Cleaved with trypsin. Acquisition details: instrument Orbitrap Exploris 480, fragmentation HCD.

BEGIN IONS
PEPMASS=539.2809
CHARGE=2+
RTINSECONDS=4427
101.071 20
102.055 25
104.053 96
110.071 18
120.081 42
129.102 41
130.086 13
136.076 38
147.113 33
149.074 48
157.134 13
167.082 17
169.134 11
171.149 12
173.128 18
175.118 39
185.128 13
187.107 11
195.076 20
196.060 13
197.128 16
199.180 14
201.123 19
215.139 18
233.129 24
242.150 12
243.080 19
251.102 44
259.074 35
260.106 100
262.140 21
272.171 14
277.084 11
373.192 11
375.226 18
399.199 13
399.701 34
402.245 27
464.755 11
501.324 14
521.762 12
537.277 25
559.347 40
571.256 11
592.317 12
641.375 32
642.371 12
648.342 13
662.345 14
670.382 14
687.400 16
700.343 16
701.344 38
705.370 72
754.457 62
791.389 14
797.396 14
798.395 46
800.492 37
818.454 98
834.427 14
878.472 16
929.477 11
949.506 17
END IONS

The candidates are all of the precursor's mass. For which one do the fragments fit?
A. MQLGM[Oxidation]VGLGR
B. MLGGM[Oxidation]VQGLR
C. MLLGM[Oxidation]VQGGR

A
Matched b and y ions by option: 7 for A, 1 for B and 1 for C.

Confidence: near certain
Peak labels:
  101.07 imm. Q
  104.05 imm. M
  175.12 y1+
  243.08 b2-NH3+
  260.11 b2+
  373.19 b3+
  402.25 y4+
  641.38 y7-CH4SO+
  648.34 y6+
  705.37 y7+
  754.46 y8-CH4SO+
  818.45 y8+
  929.48 y9-NH3+